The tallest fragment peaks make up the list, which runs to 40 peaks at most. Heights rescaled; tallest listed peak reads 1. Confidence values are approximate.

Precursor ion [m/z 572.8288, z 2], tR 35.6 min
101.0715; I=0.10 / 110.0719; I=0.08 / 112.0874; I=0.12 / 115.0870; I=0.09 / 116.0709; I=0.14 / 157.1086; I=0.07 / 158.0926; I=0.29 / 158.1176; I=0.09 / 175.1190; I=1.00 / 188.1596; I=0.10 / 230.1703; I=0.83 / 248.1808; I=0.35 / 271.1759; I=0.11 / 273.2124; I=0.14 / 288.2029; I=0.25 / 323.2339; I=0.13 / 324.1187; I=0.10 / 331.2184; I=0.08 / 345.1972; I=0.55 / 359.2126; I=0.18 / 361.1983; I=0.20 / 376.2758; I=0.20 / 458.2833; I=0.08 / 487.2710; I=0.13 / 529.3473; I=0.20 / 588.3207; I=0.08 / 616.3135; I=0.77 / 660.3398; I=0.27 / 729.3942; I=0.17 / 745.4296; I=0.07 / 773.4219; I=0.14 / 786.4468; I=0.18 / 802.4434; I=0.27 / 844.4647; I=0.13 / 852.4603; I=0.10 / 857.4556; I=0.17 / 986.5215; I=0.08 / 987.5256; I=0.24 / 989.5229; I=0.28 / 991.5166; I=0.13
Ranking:
1. (+229.16)-EGAELQLR 98%
Share of listed intensity explained: 54% | Taxon: Mus musculus | Measured neutral mass: 1143.643 Da
Ion assignments: 101.0715 imm. Q, 112.0874 imm. R-NH3, 157.1086 y1-H2O, 158.0926 y1-NH3, 175.1190 y1, 230.1703 cleaved tag, 271.1759 y2-NH3, 288.2029 y2, 331.2184 a1, 359.2126 b1, 487.2710 b3, 529.3473 y4, 588.3207 a4, 616.3135 b4, 729.3942 b5, 786.4468 y7, 857.4556 b6
Likely also present: (+229.16)-DIDSLAQR, charge 2, m/z 573.82; its peaks: 458.2833 b2, 660.3398 b4, 773.4219 b5, 802.4434 y7, 844.4647 b6

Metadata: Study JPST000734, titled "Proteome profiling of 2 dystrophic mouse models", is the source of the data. The sample comes from Mus musculus. The protease used was trypsin. Mass spectrometer: Q Exactive. Fragmentation method: HCD.